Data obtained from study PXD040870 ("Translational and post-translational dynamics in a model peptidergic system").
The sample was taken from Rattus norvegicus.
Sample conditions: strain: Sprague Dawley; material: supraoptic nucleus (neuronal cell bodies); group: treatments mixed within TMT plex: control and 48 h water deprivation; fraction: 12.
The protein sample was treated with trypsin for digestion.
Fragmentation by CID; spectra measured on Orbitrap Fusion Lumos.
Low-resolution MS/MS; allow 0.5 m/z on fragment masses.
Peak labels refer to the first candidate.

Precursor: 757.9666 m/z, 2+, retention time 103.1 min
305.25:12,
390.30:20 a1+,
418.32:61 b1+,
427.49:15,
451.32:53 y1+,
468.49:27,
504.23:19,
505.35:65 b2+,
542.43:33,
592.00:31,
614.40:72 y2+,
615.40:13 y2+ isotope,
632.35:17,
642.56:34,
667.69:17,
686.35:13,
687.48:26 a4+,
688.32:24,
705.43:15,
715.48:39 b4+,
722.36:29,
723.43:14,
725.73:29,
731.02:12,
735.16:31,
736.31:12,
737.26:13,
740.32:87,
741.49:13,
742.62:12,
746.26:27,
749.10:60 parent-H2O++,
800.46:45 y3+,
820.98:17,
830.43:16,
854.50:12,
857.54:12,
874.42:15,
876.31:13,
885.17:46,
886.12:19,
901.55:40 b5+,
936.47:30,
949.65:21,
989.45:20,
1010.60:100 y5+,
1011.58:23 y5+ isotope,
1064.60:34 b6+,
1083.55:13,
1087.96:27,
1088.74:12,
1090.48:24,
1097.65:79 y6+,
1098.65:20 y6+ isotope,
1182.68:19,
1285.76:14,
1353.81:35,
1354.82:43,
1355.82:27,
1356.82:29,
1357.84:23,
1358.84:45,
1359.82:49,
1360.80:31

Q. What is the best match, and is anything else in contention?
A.
1. [TMTpro]-LSPLWYK[TMTpro] (98%)

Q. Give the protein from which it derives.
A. Reelin (Reln, P58751), residues 1460 to 1466.

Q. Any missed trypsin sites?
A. Count: 0.

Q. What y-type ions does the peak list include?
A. y1, y2, y3, y5 and y6.